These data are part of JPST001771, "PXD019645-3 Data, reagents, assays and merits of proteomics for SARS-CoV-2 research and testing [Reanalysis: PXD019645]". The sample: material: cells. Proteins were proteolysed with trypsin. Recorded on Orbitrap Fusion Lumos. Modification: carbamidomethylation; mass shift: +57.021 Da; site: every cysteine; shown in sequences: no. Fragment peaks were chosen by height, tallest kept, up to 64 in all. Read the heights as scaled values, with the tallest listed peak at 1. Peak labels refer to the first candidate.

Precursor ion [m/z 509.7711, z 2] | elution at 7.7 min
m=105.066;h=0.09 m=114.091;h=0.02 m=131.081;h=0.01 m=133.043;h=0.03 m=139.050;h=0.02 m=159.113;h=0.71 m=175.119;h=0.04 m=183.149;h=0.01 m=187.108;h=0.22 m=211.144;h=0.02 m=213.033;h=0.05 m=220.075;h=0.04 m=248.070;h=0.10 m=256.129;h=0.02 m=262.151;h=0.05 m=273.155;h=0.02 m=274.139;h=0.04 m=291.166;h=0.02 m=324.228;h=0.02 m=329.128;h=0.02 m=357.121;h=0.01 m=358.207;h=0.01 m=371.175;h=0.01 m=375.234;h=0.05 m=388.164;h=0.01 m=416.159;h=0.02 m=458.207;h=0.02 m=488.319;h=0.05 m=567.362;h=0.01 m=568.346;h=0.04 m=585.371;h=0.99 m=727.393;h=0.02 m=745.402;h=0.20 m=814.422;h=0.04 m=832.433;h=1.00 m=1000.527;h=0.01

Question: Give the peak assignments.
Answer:
175.119 y1 +R
262.151 y2 +S
375.234 y3 +L
488.319 y4 +L
585.371 y5 +P
745.402 y6 +C
832.433 y7 +S
187.108 b2 +SV
274.139 b3 +S
358.207 y3-NH3
567.362 y5-H2O
568.346 y5-NH3
727.393 y6-H2O
814.422 y7-H2O
256.129 b3-H2O
416.159 b4-H2O
159.113 a2
183.149 int(PL-CO)
211.144 int(PL)
220.075 int(SC-CO)
248.070 int(SC)
324.228 int(PLL)
371.175 int(CPL)
458.207 int(SCPL)
133.043 immonium C(cam)

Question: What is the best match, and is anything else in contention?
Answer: SVSCPLLSR [0.99]

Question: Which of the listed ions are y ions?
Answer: y1, y2, y3, y4, y5, y6 and y7.

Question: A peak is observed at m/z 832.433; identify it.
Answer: Identity of m/z 832.433: y7 - the last 7 residues (SCPLLSR), charge 1+.

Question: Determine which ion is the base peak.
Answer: m/z 832.433 is assigned as y7, that is, the last 7 residues (SCPLLSR), charge 1+.

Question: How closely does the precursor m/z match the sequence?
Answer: Calculated m/z 509.7711 implies an error of -0.1 ppm.